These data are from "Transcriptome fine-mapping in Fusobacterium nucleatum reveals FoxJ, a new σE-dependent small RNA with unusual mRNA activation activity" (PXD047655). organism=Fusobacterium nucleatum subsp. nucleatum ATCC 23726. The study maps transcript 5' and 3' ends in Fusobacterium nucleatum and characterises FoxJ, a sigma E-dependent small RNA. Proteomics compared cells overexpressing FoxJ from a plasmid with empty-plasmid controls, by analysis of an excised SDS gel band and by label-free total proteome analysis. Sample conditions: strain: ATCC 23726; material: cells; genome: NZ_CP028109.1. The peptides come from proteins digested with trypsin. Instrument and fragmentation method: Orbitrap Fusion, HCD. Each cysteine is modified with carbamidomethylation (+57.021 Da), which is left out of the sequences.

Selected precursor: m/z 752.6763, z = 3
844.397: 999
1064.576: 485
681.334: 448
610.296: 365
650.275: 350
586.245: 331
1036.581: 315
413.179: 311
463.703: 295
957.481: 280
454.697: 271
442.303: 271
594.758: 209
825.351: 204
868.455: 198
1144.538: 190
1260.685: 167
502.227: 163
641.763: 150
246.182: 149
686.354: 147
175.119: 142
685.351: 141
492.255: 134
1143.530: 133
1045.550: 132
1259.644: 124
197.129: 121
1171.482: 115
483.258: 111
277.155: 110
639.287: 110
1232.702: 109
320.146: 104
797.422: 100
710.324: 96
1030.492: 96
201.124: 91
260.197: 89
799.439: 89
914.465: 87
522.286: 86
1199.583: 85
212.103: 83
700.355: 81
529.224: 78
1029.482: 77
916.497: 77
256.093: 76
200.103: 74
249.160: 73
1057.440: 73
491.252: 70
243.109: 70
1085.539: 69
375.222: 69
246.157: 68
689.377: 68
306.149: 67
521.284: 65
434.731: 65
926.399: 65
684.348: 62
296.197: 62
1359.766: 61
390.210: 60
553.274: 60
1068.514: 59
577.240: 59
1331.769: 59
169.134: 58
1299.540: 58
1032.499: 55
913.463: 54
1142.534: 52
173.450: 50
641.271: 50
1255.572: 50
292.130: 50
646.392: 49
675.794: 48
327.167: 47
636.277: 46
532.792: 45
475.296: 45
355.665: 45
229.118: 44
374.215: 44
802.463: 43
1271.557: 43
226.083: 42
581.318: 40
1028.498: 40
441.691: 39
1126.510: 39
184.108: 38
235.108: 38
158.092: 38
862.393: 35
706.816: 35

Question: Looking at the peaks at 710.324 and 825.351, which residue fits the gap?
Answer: Measured gap 115.027 versus residue mass 115.027: a match to aspartate (D).

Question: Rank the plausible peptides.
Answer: TREDHADTMNQIYAGYASGR, probability 0.99

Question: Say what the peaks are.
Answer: y1-NH3 (158.092), y1 (175.119), internal YA (235.108), internal NQ (243.109), internal IY-CO (249.160), internal IY (277.155), internal YAG (292.130), b5^2 (320.146), b6^2 (355.665), y4 (390.210), b7^2 (413.179), b8-H2O^2 (454.697), b8^2 (463.703), b4 (502.227), b9^2 (529.224), y5 (553.274), b10-H2O^2 (577.240), b10^2 (586.245), y6 (610.296), b5 (639.287), b11-H2O^2 (641.271), b11-NH3^2 (641.763), b11^2 (650.275), y7 (681.334), b12^2 (706.816), b6 (710.324), b7 (825.351), y8 (844.397), b8 (926.399), y9 (957.481), b9 (1057.440), y10-NH3 (1068.514), y10 (1085.539), b10 (1171.482), y11 (1199.583), b11 (1299.540)
Probably co-isolated: VDRISPEAPVPVVK (2+, m/z 753.44): y2 (246.182), y4 (442.303), b7 (797.422), b8 (868.455), b10 (1064.576), b13 (1359.766)